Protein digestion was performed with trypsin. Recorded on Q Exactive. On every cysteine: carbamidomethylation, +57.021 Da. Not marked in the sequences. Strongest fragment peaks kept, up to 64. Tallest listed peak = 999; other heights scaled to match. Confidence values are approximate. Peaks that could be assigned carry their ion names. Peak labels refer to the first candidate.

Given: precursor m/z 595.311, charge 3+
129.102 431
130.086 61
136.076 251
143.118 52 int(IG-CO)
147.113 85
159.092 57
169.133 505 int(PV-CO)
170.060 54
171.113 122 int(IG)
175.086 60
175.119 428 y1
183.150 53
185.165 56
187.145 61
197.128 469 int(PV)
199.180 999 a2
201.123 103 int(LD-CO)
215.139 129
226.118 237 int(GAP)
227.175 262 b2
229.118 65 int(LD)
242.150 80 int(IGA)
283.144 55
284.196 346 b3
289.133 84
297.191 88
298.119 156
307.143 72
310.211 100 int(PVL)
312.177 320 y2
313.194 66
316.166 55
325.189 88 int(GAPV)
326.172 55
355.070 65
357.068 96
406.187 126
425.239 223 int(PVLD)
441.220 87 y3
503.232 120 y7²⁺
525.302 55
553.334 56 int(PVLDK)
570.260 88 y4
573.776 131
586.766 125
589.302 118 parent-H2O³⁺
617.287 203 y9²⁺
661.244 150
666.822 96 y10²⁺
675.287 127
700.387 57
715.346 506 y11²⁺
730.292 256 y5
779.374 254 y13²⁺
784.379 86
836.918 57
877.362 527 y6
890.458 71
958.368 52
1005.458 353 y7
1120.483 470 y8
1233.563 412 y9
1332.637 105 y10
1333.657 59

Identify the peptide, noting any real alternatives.
IIGAPVLDKFCEEHR (confidence 99%)

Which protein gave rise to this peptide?
Heat shock 70 kDa protein (DPMN_116257, A0A9D4KMT0), residues 279 to 293.

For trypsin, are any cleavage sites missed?
1, C-terminal to K9.

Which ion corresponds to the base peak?
The ion observed at m/z 199.180 is a2. It represents the first 2 residues (II), charge 1+, minus CO.